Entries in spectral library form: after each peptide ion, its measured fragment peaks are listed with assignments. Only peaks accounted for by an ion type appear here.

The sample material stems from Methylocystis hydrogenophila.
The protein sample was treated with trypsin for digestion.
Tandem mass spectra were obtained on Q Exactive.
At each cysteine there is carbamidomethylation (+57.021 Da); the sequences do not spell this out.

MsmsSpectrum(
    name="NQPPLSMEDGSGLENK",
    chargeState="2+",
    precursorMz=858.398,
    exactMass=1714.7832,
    mz=np.array([129.102, 130.086, 147.113, 226.082, 226.117, 243.109, 261.156, 308.197, 340.162, 372.188, 390.199, 395.230, 655.314, 688.820, 704.357, 728.342, 728.842, 737.348, 819.386, 948.426, 1079.468, 1166.499, 1279.583, 1376.640, 1455.678, 1473.690]),
    abundance=np.array([6, 2, 3, 9, 2, 14, 7, 4, 4, 2, 2, 2, 3, 6, 10, 3, 5, 100, 6, 4, 4, 6, 2, 11, 2, 21]),
    ann=["y_1-H2O", "y_1-NH3", "y_1", "b_2-NH3", "int(QP)", "b_2", "y_2", "int(PPL)", "b_3", "y_3-H2O", "y_3", "int(PPLS)", "int(PPLSME)", "y_13 2+", "y_7", "y_14-H2O 2+", "y_14-NH3 2+", "y_14 2+", "y_8", "y_9", "y_10", "y_11", "y_12", "y_13", "y_14-H2O", "y_14"]
)
Confidence: almost certain

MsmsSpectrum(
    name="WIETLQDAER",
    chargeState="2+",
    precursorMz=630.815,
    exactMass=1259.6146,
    mz=np.array([102.055, 159.092, 175.119, 197.129, 215.139, 225.123, 243.133, 272.176, 300.171, 375.199, 490.226, 618.283, 731.369, 832.416, 943.447, 961.459, 1074.545]),
    abundance=np.array([6, 34, 23, 25, 66, 9, 14, 96, 17, 12, 10, 18, 18, 40, 13, 100, 21]),
    ann=["immonium E", "immonium W", "y_1", "int(TL-H2O)", "int(TL)", "int(IE-H2O)", "int(IE)", "a_2", "b_2", "y_3", "y_4", "y_5", "y_6", "y_7", "y_8-H2O", "y_8", "y_9"]
)
Confidence: almost certain

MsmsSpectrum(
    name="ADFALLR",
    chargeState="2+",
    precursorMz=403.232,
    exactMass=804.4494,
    mz=np.array([86.097, 88.039, 120.081, 158.093, 159.077, 175.119, 187.071, 191.117, 219.113, 235.107, 263.103, 271.175, 288.203, 310.201, 332.196, 334.140, 384.260, 401.287, 472.324, 619.393, 734.414]),
    abundance=np.array([35, 1, 100, 1, 32, 31, 22, 10, 7, 8, 3, 4, 16, 5, 2, 7, 2, 45, 54, 45, 9]),
    ann=["immonium L/I", "immonium D", "immonium F", "y_1-NH3", "a_2", "y_1", "b_2", "int(FA-CO)", "int(FA)", "int(DF-CO)", "int(DF)", "y_2-NH3", "y_2", "y_5 2+", "int(FAL)", "b_3", "y_3-NH3", "y_3", "y_4", "y_5", "y_6"]
)
Confidence: almost certain

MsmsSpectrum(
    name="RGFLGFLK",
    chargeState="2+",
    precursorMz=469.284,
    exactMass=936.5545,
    mz=np.array([84.081, 86.097, 101.108, 120.081, 129.102, 130.086, 147.113, 242.186, 260.197, 407.265, 446.286, 460.277, 460.772, 464.287, 474.282, 531.304, 650.378, 661.349, 678.372, 763.461, 781.462, 791.456]),
    abundance=np.array([32, 100, 3, 51, 52, 47, 74, 5, 20, 1, 2, 3, 7, 2, 3, 31, 30, 3, 60, 40, 2, 28]),
    ann=["immonium K-NH3", "immonium L/I", "immonium K", "immonium F", "y_1-H2O", "y_1-NH3", "y_1", "y_2-H2O", "y_2", "y_3", "a_4", "precursor-H2O 2+", "precursor-NH3 2+", "y_4", "b_4", "b_5", "a_6", "b_6-NH3", "b_6", "a_7", "y_7", "b_7"]
)
Confidence: almost certain

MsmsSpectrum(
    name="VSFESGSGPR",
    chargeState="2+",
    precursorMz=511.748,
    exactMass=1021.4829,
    mz=np.array([72.082, 84.045, 102.055, 120.081, 159.113, 169.097, 175.119, 187.108, 207.113, 235.108, 249.123, 255.145, 272.172, 277.118, 312.166, 316.166, 329.193, 334.175, 364.150, 409.692, 416.229, 418.698, 473.246, 542.273, 543.256, 560.279, 671.309, 689.321, 818.377, 836.389, 905.410, 923.421]),
    abundance=np.array([100, 5, 6, 89, 35, 5, 8, 28, 21, 13, 18, 2, 3, 17, 2, 12, 6, 2, 7, 5, 3, 7, 20, 2, 2, 76, 6, 52, 2, 49, 7, 45]),
    ann=["immonium V", "immonium E-H2O", "immonium E", "immonium F", "a_2", "b_2-H2O", "y_1", "b_2", "int(SF-CO)", "int(SF)", "int(FE-CO)", "y_2-NH3", "y_2", "int(FE)", "y_3-NH3", "b_3-H2O", "y_3", "b_3", "int(SFE)", "y_8-H2O 2+", "y_4", "y_8 2+", "y_5", "y_6-H2O", "y_6-NH3", "y_6", "y_7-H2O", "y_7", "y_8-H2O", "y_8", "y_9-H2O", "y_9"]
)
Confidence: almost certain

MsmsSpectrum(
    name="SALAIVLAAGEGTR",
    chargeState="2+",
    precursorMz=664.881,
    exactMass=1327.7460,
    mz=np.array([102.055, 131.082, 157.134, 159.077, 175.119, 185.129, 185.165, 213.160, 254.151, 256.165, 272.160, 284.196, 298.212, 315.203, 325.187, 333.188, 343.198, 369.248, 397.283, 428.288, 438.271, 456.283, 462.234, 519.253, 537.341, 555.351, 590.290, 661.326, 668.434, 774.410, 855.469, 873.479, 986.563, 1057.602]),
    abundance=np.array([3, 5, 7, 13, 12, 13, 6, 4, 7, 4, 59, 5, 5, 6, 21, 14, 68, 2, 3, 8, 11, 22, 6, 37, 9, 16, 42, 59, 3, 73, 3, 100, 44, 23]),
    ann=["immonium E", "a_2", "int(AL-CO)", "b_2", "y_1", "int(AL)", "int(IV-CO)", "int(IV)", "b_3-H2O", "int(ALA)", "b_3", "int(AIV)", "int(LAI)", "a_4", "b_4-H2O", "y_3", "b_4", "int(ALAI)", "int(LAIV)", "a_5", "b_5-H2O", "b_5", "y_4", "y_5", "b_6-H2O", "b_6", "y_6", "y_7", "b_7", "y_8", "y_9-H2O", "y_9", "y_10", "y_11"]
)
Confidence: almost certain